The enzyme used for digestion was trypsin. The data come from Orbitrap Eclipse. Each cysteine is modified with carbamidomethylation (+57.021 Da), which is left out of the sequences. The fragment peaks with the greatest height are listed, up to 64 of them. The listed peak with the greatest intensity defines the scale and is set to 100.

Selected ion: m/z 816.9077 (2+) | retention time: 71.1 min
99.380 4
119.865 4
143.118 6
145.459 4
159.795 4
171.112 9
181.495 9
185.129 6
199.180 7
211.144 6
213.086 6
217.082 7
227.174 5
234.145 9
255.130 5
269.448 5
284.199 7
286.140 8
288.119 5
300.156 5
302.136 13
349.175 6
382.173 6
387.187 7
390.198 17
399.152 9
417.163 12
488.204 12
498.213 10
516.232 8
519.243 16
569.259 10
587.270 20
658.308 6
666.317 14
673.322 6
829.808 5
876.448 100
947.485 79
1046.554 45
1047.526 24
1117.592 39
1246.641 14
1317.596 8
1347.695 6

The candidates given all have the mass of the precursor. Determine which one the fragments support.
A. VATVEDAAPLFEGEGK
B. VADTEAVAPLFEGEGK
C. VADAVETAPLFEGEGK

B: VADTEAVAPLFEGEGK.

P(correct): 99%
Fragment assignments: [(390.198, "y4"), (519.243, "y5"), (666.317, "y6"), (876.448, "y8"), (947.485, "y9"), (1046.554, "y10"), (1117.592, "y11"), (1246.641, "y12"), (1347.695, "y13"), (171.112, "b2"), (286.140, "b3"), (387.187, "b4"), (516.232, "b5"), (587.270, "b6"), (569.259, "b6-H2O"), (143.118, "a2"), (211.144, "int. PL"), (217.082, "int. DT"), (288.119, "int. ADT"), (300.156, "int. EAV"), (302.136, "int. TEA"), (417.163, "int. ADTE"), (673.322, "int. PLFEGE")]